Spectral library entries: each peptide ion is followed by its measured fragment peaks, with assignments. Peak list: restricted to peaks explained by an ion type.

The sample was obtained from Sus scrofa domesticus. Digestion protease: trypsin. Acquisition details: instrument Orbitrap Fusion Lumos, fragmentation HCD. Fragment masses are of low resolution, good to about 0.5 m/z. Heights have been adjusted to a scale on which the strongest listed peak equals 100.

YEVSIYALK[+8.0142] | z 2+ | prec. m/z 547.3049
154.99 11 y1
265.07 85 a2
293.08 74 b2
339.18 8 y3
502.03 24 y4
503.07 10 y4 M+1
615.15 10 y5
702.39 79 y6
703.41 14 y6 M+1
801.42 100 y7
802.36 48 y7 M+1
930.38 13 y8
Certainty: high, 99%

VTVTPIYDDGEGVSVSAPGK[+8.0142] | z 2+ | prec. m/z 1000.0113
173.19 21 a2
201.10 45 b2
282.15 62 b3-H2O
309.16 61 y3
373.15 22 a4
383.16 28 b4-H2O
401.27 54 b4
467.20 33 y5
653.25 32 y7
756.29 20 b7-H2O
800.01 90 y16++
850.32 25 y17++
920.41 17 y10-H2O
991.22 28 parent-H2O++
995.60 16 y11
1110.45 26 y12
1225.49 27 y13
1226.49 16 y13 M+1
1388.56 37 y14
1389.59 35 y14 M+1
1501.60 15 y15
1598.60 100 y16
Certainty: high, 99%

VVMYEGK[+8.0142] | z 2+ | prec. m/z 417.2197
136.06 5 imm Y
155.11 7 y1
171.15 100 a2
199.19 27 b2
212.24 31 y2
341.15 23 y3
504.20 29 y4
505.18 6 y4 M+1
617.22 5 y5-H2O
635.17 93 y5
636.27 26 y5 M+1
734.29 18 y6
735.33 7 y6 M+1
Certainty: high, 99%

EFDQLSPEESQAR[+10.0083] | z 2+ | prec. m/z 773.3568
185.15 4 y1
249.07 12 a2
256.16 3 y2
259.16 6 b2-H2O
277.16 5 b2
374.11 14 b3-H2O
375.15 3 b3-H2O M+1
471.27 5 y4
502.09 13 b4-H2O
520.15 10 b4
521.07 3 b4 M+1
600.21 6 y5
601.38 3 y5 M+1
605.20 4 a5
615.24 8 b5-H2O
633.25 9 b5
702.24 8 b6-H2O
720.19 6 b6
729.28 4 y6
808.37 3 y7-H2O
826.29 92 y7
827.30 32 y7 M+1
895.36 3 y8-H2O
913.31 100 y8
914.31 36 y8 M+1
1026.41 26 y9
1027.39 11 y9 M+1
1269.42 7 y11
1270.53 4 y11 M+1
Certainty: high, 99%

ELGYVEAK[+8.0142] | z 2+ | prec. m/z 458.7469
102.10 11 a1
136.07 74 imm Y
155.11 19 y1
215.15 62 a2
225.12 27 b2-H2O
226.22 50 y2
243.21 8 b2
355.25 23 y3
445.08 9 b4-H2O
454.21 79 y4
455.13 13 y4 M+1
617.28 15 y5
673.30 7 b6-H2O
674.25 100 y6
675.36 27 y6 M+1
787.39 6 y7
Certainty: high, 99%

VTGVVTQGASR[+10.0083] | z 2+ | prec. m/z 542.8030
173.18 30 a2
183.18 6 b2-H2O
201.13 43 b2
240.09 26 b3-H2O
258.23 30 b3
272.22 6 y2
329.18 51 a4
343.20 6 y3
357.19 31 b4
358.25 6 b4 M+1
364.82 8 y7++
400.33 26 y4
456.24 10 b5
493.25 18 y10++
528.17 18 y5
533.91 22 parent-H2O++
629.25 76 y6
630.27 27 y6 M+1
728.30 100 y7
729.27 23 y7 M+1
827.38 8 y8
883.46 5 b10-NH3
884.42 86 y9
885.31 25 y9 M+1
985.35 11 y10
986.40 7 y10 M+1
Certainty: high, 99%